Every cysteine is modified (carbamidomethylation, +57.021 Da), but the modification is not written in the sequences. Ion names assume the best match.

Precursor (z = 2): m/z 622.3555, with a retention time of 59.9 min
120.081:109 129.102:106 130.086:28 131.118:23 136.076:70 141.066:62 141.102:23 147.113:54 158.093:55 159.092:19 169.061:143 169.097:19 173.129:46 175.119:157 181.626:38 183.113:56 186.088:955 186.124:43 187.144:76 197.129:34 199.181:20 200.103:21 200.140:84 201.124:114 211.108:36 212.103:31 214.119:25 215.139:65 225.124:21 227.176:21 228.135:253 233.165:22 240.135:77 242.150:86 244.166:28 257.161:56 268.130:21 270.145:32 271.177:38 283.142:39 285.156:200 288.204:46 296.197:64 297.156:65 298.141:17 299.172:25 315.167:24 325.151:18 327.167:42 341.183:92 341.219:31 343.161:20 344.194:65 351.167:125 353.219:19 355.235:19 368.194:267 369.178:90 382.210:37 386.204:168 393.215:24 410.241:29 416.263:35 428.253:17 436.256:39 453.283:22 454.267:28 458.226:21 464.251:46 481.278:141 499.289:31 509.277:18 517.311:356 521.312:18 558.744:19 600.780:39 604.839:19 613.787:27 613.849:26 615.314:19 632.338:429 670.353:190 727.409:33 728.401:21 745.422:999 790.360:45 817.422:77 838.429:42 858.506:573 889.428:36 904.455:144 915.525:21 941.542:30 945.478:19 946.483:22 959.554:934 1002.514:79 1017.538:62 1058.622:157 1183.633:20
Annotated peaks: 175.12: y1 +R | 288.20: y2 +I | 416.26: y3 +Q | 517.31: y4 +T | 632.34: y5 +D | 745.42: y6 +L | 858.51: y7 +I | 959.55: y8 +T | 1058.62: y9 +V | 186.09: b2 +AN | 285.16: b3 +V | 386.20: b4 +T | 499.29: b5 +I | 271.18: y2-NH3 | 615.31: y5-NH3 | 728.40: y6-NH3 | 941.54: y8-H2O | 169.06: b2-NH3 | 268.13: b3-NH3 | 368.19: b4-H2O | 369.18: b4-NH3 | 481.28: b5-H2O | 158.09: a2 | 257.16: a3 | 173.13: int(VT-CO) | 183.11: int(VT-H2O) | 186.12: int(NV-CO) | 187.14: int(TI-CO) | 197.13: int(TI-H2O) | 199.18: int(IL-CO) | 201.12: int(VT) | 214.12: int(NV) | 215.14: int(TI) | 227.18: int(IL) | 242.15: int(QI) | 297.16: int(NVT-H2O) | 315.17: int(NVT) | 428.25: int(NVTI) | 458.23: int(LDTQ)
Candidates, best first: {"ANVTILDTQIR": "99%"}
Molecular formula: C53H94N16O18; Calculated mass: 1242.6932 Da; Mass error: +2.6 ppm; Backbone bonds with an ion: 9 of 10; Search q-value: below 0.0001; Observed mass: 1242.696 Da; Stretches of unproven order: A1-N2

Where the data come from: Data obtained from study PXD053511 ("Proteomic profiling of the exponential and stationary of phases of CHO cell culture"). Organism(s): Cricetulus griseus. The sample: strain: CHO-K1GS (non-antibody producing); material: cell pellet; medium: CD FortiCHO with 4 mM L-glutamine; treatment: cycloheximide before harvest; dose: 100 µg/ml for 5 min; time: 96 h (exponential phase). The peptides come from proteins digested with trypsin. Instrument used: Orbitrap Eclipse. Fragmentation used: HCD.